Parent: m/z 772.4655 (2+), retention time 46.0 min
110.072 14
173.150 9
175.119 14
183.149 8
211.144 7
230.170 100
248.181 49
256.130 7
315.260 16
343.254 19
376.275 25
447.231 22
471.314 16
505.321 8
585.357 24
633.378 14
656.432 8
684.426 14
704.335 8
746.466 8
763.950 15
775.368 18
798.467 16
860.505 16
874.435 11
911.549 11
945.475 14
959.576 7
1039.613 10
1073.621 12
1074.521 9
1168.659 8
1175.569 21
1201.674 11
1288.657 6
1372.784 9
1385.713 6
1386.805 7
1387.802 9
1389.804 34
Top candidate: (+229.16)-LQNVNLQEK(+229.16) (99%)
Modifications: a TMT 6/10/11-plex tag on the N-terminus and a TMT 6/10/11-plex tag on K9 | Chemical formula: C62[13C]8H120N16[15N]2O20 | Mass error: +1.9 ppm | Backbone bonds with an ion: 8 of 8 | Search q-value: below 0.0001 | Source protein: Large ribosomal subunit protein bL28 (rpmB, Q31S95) | Protein positions: 28-36
Fragment assignments: cleaved tag = 230.170; a_1 = 315.260; b_1 = 343.254; y_1 = 376.275; b_2 = 471.314; y_2 = 505.321; b_3 = 585.357; y_3 = 633.378; a_4 = 656.432; b_4 = 684.426; y_4 = 746.466; precursor-NH3^2+ = 763.950; b_5 = 798.467; y_5 = 860.505; b_6 = 911.549; y_6 = 959.576; b_7 = 1039.613; y_7 = 1073.621; b_8 = 1168.659; y_8 = 1201.674

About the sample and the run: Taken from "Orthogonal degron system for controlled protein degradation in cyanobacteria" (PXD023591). The sample was prepared from Synechococcus elongatus PCC 7942 = FACHB-805. The sample: strain: PCC 7942; method: TMT labelling, nanoLC-MS/MS Q Exactive HF-X, HCD DDA; mixed conditions: uninduced, 2 h induced, 4 h induced degron system (3 replicates each). Proteins were digested with trypsin.